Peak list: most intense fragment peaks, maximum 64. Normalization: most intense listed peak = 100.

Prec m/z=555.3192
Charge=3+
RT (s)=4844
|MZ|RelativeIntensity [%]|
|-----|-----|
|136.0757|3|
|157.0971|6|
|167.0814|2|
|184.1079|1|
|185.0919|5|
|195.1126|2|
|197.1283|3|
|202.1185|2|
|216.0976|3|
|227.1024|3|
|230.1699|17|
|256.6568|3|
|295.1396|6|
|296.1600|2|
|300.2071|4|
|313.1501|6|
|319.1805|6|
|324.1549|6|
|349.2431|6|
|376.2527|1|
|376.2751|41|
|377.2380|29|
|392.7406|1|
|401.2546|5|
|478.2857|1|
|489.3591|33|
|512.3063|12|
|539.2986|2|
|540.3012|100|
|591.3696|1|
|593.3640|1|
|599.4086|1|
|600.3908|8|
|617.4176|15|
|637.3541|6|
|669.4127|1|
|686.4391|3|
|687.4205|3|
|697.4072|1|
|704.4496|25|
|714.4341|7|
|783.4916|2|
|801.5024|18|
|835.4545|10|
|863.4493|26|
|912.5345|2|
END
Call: [TMT6plex]-FYPPEPSQLK[TMT6plex]
Reliability: secure, 99%
Modified residues: a TMT 6/10/11-plex tag on the N-terminus and a TMT 6/10/11-plex tag on K10; Molecular formula: C74[13C]8H124N14[15N]2O20; Explained intensity: 91%; Bond coverage: 8 of 9; Neutral mass: 1662.936 Da
Identified fragments: 376.2751 is y1 | 489.3591 is y2 | 617.4176 is y3 | 704.4496 is y4 | 801.5024 is y5 | 401.2546 is y5^2 | 377.2380 is b1 | 540.3012 is b2 | 637.3541 is b3 | 863.4493 is b5 | 599.4086 is y3-18 | 600.3908 is y3-17 | 686.4391 is y4-18 | 687.4205 is y4-17 | 783.4916 is y5-18 | 392.7406 is y5-17^2 | 912.5345 is y6-18 | 349.2431 is a1 | 512.3063 is a2 | 835.4545 is a5 | 157.0971 is int PS-28 | 167.0814 is int PS-18 | 185.0919 is int PS | 195.1126 is int PP | 216.0976 is int SQ | 227.1024 is int PE | 295.1396 is int PSQ-18 | 313.1501 is int PSQ | 324.1549 is int PPE | 136.0757 is immonium Y | 230.1699 is intact tag

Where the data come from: Organism of origin: Drosophila melanogaster. The sample: run type: fraction series; strain: w1118; material: thorax (skeletal muscle), male; mixed conditions: age 1 week and 8 weeks; fraction: 2. Proteins were digested with trypsin. Acquisition: HCD on Orbitrap Fusion.